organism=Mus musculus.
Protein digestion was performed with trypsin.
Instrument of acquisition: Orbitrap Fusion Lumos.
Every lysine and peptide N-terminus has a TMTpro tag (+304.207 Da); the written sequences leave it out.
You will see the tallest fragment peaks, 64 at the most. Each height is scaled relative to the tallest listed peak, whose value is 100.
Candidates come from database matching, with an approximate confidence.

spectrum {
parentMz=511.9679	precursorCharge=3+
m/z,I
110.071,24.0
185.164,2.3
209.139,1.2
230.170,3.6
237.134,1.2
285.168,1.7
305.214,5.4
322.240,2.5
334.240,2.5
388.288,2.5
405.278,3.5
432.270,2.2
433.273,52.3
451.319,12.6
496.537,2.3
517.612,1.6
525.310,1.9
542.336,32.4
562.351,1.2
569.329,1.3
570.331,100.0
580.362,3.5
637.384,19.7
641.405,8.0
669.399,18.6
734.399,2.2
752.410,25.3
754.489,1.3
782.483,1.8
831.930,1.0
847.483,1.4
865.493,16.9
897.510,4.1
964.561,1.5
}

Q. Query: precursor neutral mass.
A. (m/z − 1.00728) × 3 = 1532.882 Da.

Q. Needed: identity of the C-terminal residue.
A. Lysine, K.

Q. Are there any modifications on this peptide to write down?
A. No, none to report.

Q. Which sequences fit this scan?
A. QHVIDGEK
Probability: 99%

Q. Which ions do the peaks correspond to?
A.
110.071: imm H
209.139: int(HV-CO)
237.134: int(HV)
305.214: tag ion
405.278: a1
433.273: b1
451.319: y1
542.336: a2
562.351: y2-H2O
570.331: b2
580.362: y2
637.384: y3
641.405: a3
669.399: b3
734.399: y4-H2O
752.410: y4
754.489: a4
782.483: b4
847.483: y5-H2O
865.493: y5
897.510: b5
964.561: y6